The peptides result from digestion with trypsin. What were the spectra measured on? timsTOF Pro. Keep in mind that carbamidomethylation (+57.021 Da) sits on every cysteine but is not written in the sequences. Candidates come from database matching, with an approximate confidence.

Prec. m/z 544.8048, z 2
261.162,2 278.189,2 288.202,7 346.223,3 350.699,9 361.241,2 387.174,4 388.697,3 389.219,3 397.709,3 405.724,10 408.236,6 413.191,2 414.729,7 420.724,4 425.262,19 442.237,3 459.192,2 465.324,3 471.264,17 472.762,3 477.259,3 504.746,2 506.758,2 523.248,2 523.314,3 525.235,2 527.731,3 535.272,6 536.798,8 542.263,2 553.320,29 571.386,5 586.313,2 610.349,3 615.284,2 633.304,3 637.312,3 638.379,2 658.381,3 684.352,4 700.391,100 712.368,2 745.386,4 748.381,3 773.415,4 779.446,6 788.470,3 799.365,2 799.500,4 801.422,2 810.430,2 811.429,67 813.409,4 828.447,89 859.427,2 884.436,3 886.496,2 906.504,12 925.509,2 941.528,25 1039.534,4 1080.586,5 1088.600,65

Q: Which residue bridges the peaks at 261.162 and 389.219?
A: It works out to 128.057, which fits glutamine (Q) (residue mass 128.059).

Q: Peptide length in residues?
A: Length: 8 residues.

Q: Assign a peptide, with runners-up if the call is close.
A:
1. FLQFQHIR - 99%

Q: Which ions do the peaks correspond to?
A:
261.162 b2
288.202 y2
350.699 y5^2+
389.219 b3
408.236 y3-NH3
413.191 int. FQH
414.729 y6^2+
425.262 y3
471.264 y7^2+
553.320 y4
700.391 y5
811.429 y6-NH3
828.447 y6
941.528 y7
1088.600 precursor

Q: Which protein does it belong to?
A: Glycosyltransferase involved in cell wall bisynthesis (SAMN05444388_105260, A0A1M5P899), residues 240 to 247.